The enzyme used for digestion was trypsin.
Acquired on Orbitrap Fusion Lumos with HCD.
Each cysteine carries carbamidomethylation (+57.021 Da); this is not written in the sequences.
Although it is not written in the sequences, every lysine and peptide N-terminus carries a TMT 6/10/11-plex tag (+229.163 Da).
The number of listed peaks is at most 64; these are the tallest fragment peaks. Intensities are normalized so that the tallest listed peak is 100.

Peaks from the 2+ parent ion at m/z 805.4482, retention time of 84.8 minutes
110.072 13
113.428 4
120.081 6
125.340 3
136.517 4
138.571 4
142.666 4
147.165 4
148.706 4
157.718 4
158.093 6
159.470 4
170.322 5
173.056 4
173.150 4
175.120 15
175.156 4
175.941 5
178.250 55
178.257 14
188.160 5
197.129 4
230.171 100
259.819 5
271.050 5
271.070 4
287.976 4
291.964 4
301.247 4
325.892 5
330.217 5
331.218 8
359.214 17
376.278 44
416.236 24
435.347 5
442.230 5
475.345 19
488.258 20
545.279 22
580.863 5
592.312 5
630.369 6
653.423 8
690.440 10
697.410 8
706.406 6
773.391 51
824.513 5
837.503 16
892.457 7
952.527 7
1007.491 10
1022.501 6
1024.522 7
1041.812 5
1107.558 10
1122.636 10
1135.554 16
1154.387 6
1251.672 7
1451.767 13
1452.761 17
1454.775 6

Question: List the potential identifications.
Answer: {"EEGLDFSQVK": 0.99}

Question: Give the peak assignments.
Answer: 376.278 is y1 +K, 475.345 is y2 +V, 690.440 is y4 +SQ, 837.503 is y5 +F, 952.527 is y6 +D, 1122.636 is y8 +GL, 1251.672 is y9 +E, 359.214 is b1 +E, 488.258 is b2 +E, 545.279 is b3 +G, 773.391 is b5 +LD, 1007.491 is b7 +FS, 1135.554 is b8 +Q, 331.218 is a1, 1107.558 is a8, 120.081 is imm(F), 230.171 is tag ion

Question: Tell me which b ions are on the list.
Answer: b1, b2, b3, b5, b7 and b8.